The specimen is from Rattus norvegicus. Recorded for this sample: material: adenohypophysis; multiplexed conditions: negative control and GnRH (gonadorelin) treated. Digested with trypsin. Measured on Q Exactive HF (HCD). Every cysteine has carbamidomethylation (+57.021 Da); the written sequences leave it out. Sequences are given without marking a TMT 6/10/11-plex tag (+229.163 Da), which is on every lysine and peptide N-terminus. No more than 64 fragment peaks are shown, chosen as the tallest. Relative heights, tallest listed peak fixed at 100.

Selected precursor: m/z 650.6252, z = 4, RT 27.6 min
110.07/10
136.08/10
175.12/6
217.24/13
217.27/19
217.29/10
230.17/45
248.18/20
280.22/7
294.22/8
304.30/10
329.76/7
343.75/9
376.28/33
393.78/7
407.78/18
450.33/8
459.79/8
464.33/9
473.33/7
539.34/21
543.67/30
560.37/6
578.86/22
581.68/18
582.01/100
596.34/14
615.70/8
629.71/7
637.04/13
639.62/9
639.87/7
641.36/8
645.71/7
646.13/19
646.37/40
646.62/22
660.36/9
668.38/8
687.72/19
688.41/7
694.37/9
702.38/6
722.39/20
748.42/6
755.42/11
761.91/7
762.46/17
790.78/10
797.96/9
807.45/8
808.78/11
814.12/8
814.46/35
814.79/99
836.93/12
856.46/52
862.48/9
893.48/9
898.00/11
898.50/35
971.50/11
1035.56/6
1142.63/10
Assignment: KVQINDKDDTSEYK
Conf.: 99%
Chemical formula: C103[13C]16H195N23[15N]4O36
Calculated mass: 2598.4676 Da
Explained intensity: 50%
Bond coverage: 11 of 13
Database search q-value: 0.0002
From protein: Son of sevenless homolog 1 (Drosophila) (Sos1, A6H9Q3)
Protein positions: 498-511
Neutral mass: 2598.472 Da
Peaks accounted for:
582.01  b9^3
856.46  y5
230.17  intact tag
646.37  precursor-NH3^4
376.28  y1
543.67  b8^3
578.86  b6^2
646.62  precursor-NH3^4 isotope
539.34  y2
722.39  y8^2
687.72  b12^3
646.13  precursor-H2O^4
407.78  b3^2
836.93  y10^2
971.50  y6
755.42  y4
136.08  imm Y
343.75  b2^2
893.48  y11^2
464.33  b4^2
294.22  b1^2
668.38  y3
615.70  b10^3